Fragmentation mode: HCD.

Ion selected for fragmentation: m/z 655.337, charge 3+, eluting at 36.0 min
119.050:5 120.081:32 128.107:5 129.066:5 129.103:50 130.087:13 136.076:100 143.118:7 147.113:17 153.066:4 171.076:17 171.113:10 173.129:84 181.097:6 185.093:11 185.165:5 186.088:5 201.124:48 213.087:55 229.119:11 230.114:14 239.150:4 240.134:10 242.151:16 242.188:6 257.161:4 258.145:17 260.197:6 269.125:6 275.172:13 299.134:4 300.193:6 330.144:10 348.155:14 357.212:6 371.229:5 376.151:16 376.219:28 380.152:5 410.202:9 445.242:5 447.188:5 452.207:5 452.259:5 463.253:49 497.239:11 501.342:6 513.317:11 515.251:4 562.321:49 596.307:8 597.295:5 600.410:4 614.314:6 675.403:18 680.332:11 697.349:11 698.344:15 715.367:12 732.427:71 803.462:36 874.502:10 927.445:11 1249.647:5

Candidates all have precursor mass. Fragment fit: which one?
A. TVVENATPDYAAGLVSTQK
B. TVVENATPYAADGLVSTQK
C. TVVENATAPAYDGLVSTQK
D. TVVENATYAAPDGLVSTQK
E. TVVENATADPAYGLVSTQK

Select A (TVVENATPDYAAGLVSTQK). b and y ions that find a matching peak: 15 for A, 12 for B, 12 for C, 12 for D and 12 for E.

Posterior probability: 0.99
Identified fragments: {"y_1+": 147.113, "y_2+": 275.172, "y_3+": 376.219, "y_4+": 463.253, "y_5+": 562.321, "y_6+": 675.403, "y_7+": 732.427, "y_8+": 803.462, "y_9+": 874.502, "y_12+": 1249.647, "b_2+": 201.124, "b_3+": 300.193, "b_6+": 614.314, "b_7+": 715.367, "b_9+": 927.445, "y_1-H2O+": 129.103, "y_1-NH3+": 130.087, "y_2-H2O+": 257.161, "y_2-NH3+": 258.145, "y_4-H2O+": 445.242, "b_6-H2O+": 596.307, "b_6-NH3+": 597.295, "b_7-H2O+": 697.349, "b_7-NH3+": 698.344, "a_2+": 173.129, "internal AG": 129.066, "internal GL-CO": 143.118, "internal GL": 171.113, "internal PD-CO": 185.093, "internal NA": 186.088, "internal PD": 213.087, "internal VE": 229.119, "internal TQ": 230.114, "internal AGL": 242.151, "internal GLVS": 357.212, "internal PDY": 376.151, "internal PDYA": 447.188, "imm. Y": 136.076}